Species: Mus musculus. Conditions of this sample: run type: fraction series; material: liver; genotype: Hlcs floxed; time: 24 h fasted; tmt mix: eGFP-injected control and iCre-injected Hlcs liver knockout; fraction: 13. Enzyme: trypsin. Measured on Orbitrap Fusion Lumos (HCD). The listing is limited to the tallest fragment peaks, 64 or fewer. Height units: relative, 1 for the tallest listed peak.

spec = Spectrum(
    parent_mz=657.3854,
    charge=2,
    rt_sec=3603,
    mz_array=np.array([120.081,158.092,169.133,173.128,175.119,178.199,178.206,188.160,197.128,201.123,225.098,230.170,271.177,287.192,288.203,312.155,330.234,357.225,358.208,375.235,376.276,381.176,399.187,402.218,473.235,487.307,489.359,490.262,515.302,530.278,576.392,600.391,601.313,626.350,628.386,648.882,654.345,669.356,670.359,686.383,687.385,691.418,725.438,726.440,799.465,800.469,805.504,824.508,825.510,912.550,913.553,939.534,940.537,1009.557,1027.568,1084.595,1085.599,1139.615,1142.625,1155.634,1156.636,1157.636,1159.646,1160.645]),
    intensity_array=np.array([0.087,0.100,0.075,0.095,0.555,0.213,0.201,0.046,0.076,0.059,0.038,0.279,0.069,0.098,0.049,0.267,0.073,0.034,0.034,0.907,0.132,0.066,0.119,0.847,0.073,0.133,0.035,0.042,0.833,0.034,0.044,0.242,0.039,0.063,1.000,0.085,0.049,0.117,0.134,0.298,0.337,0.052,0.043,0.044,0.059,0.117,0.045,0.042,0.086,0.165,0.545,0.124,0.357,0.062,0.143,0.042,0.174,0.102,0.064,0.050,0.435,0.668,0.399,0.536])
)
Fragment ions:
628.386: b4
375.235: y3
402.218: b2
515.302: b3
175.119: y1
686.383: y6
230.170: tag ion
312.155: internal-PVD
600.391: a4
912.550: y8
1027.568: y9
487.307: a3
939.534: b7
399.187: internal-PVDS
669.356: y6-NH3
158.092: y1-NH3
287.192: b1
173.128: internal-SL-CO
197.128: internal-PV
169.133: internal-PV-CO
473.235: y4-NH3
271.177: y2-NH3
201.123: internal-SL
799.465: y7
288.203: y2
725.438: b5
824.508: b6
490.262: y4
357.225: y3-H2O
358.208: y3-NH3
Leading candidate: (tmt)-GDLIPVDSLR (confidence 99%)
Modifications: a TMT 6/10/11-plex tag on the N-terminus
Mass error: +0.7 ppm
Share of listed intensity explained: 56%
Cleavages seen: 9 of 9
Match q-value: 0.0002
Species: Mus musculus
Precursor neutral mass: 1312.756 Da
Order not shown by the fragments: none